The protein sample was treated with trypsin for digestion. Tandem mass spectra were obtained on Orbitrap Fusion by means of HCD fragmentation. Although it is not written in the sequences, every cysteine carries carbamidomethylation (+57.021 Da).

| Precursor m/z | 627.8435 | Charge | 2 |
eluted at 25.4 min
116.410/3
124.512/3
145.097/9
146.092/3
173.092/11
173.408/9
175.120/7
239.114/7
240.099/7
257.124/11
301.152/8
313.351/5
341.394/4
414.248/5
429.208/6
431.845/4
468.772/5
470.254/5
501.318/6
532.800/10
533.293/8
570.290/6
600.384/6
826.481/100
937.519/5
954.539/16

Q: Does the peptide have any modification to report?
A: No, nothing to report.

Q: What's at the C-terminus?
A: R, that is, arginine.

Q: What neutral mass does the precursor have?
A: 1253.672 Da, from (m/z − 1.00728) × 2.

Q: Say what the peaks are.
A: 826.481 y7; 954.539 y8; 173.092 b2; 257.124 internal QQ; 532.800 y9-H2O++; 145.097 a2; 301.152 b3; 533.293 y9-NH3++; 175.120 y1; 429.208 b4; 600.384 y5; 501.318 y4; 937.519 y8-NH3; 468.772 y8-H2O++

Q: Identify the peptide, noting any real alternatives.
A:
1. TAQQPEVNLVR | 0.99

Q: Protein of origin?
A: Methylmalonyl-CoA mutase (scpA1, A0A0D8FXW3), residues 305 to 315.

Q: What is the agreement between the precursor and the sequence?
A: Referenced to the computed m/z of 627.8437, the error is -0.3 ppm.

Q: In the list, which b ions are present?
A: b2, b3 and b4.

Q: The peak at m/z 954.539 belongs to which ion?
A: Ion: y8. m/z: 954.539. Corresponds to the last 8 residues (QPEVNLVR), charge 1+.